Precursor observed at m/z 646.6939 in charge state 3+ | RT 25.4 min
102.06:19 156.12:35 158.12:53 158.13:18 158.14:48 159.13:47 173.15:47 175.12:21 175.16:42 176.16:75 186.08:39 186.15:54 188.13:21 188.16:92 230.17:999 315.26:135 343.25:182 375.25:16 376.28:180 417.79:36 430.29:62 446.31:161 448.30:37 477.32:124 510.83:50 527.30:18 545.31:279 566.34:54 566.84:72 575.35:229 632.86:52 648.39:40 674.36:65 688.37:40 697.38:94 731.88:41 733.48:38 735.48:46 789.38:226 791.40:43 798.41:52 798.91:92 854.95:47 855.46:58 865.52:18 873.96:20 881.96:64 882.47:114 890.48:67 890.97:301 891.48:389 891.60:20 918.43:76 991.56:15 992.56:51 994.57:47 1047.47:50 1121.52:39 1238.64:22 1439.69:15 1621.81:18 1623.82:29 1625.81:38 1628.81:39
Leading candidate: [TMT6plex]-LSDEDEEGK[TMT6plex]TK[TMT6plex]
Estimated confidence: 0.99
PTMs: a TMT 6/10/11-plex tag on the N-terminus, a TMT 6/10/11-plex tag on K9 and a TMT 6/10/11-plex tag on K11; Theoretical neutral mass: 1937.0562 Da; Intensity explained: 60%; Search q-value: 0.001; Organism: Mus musculus; Order not fixed by the main ion series: none
Fragment ions:
- cleaved tag, 230.17
- b3, 545.31
- y6 2+, 575.35
- b5, 789.38
- b1, 343.25
- y1, 376.28
- y4 2+, 446.31
- a1, 315.26
- y2, 477.32
- y8 2+, 697.38
- y10 2+ M+1, 798.91
- b6, 918.43
- y6-H2O 2+ M+1, 566.84
- b4, 674.36
- b2, 430.29
- y6-H2O 2+, 566.34
- y10 2+, 798.41
- y7 2+, 632.86
- b7, 1047.47
- y5 2+, 510.83
- y8-H2O 2+, 688.37
- y3 2+, 417.79
- y4, 891.60
- imm E, 102.06
- b3-H2O, 527.30

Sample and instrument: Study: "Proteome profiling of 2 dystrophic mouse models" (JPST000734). Organism(s): Mus musculus. Experimental condition: strain: C57BL/6 background; material: tibialis anterior muscle; health: mixed: healthy and Duchenne muscular dystrophy models; time: 80 weeks of age; multiplexed genotypes: wild type, mdx, mdx52 (3 mice each); fraction: IEF fraction 33. Digestion of the proteins employed trypsin. Mass spectrometer: Q Exactive. Fragmentation method: HCD.